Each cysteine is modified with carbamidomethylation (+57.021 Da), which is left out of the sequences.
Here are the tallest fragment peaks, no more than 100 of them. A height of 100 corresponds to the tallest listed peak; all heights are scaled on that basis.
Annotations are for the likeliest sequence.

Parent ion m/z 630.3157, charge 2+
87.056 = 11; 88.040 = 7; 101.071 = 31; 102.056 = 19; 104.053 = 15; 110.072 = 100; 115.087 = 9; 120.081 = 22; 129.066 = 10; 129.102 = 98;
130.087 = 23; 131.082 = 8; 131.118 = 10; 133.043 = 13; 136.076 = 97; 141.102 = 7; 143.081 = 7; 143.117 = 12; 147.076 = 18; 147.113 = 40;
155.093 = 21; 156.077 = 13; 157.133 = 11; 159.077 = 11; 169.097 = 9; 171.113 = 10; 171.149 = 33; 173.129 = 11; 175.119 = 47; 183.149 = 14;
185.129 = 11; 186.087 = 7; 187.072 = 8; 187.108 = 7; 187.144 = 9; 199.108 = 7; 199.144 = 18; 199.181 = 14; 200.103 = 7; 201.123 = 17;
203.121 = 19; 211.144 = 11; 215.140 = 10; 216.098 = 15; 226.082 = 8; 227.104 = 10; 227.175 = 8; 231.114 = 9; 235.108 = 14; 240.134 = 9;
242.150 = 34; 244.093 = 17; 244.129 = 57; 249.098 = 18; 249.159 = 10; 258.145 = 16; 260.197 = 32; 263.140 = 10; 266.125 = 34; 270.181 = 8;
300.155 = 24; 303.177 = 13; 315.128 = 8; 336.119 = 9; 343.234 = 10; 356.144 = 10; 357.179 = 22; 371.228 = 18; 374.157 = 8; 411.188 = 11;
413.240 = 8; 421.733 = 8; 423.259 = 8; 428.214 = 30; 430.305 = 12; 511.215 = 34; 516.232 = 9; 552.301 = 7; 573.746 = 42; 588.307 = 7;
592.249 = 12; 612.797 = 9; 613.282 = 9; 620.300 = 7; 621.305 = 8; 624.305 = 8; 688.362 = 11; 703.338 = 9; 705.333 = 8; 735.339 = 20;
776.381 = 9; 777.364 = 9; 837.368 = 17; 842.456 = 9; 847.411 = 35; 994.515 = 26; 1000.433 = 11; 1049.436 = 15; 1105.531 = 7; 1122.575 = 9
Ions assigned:
| m/z | ion |
|---|---|
| 101.071 | Q immonium |
| 102.056 | E immonium |
| 110.072 | H immonium |
| 129.102 | y1-H2O |
| 130.087 | y1-NH3 |
| 136.076 | Y immonium |
| 147.113 | y1 |
| 249.098 | b2-NH3 |
| 260.197 | y2 |
| 266.125 | b2 |
| 423.259 | y3 |
| 552.301 | y4 |
| 621.305 | prec-H2O 2+ |
| 837.368 | b7 |
| 994.515 | y8 |
| 1000.433 | b8 |
| 1105.531 | y9-NH3 |
| 1122.575 | y9 |
Leading candidate: HQAIEEEYLK
ID confidence: secure, 99%
PTMs: none
Molecular formula: C56H86N14O19
Mass error: -2.0 ppm
Explained intensity: 34%
Organism: Giardia intestinalis
Measured neutral mass: 1258.617 Da
Order not fixed by the main ion series: A3-E6

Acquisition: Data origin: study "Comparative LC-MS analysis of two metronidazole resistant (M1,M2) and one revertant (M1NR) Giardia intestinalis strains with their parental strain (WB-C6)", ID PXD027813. Taxon: Giardia lamblia ATCC 50803. Proteomic comparison of two UV-mutagenesis-derived, in vitro selected metronidazole-resistant Giardia intestinalis lines (M1, M2) and a spontaneous sensitive revertant (M1NR) with their parental line WB-C6, to find changes underlying metronidazole resistance. Four replicates per line were grown without metronidazole; M1 was also grown with 20 µM metronidazole. Recorded for this sample: material: trophozoite cells; medium: TYI-S-33; strain: WB-C6; genotype: parental, metronidazole sensitive. Proteins were subjected to digestion with trypsin. Recorded with HCD fragmentation (instrument: Q Exactive Plus).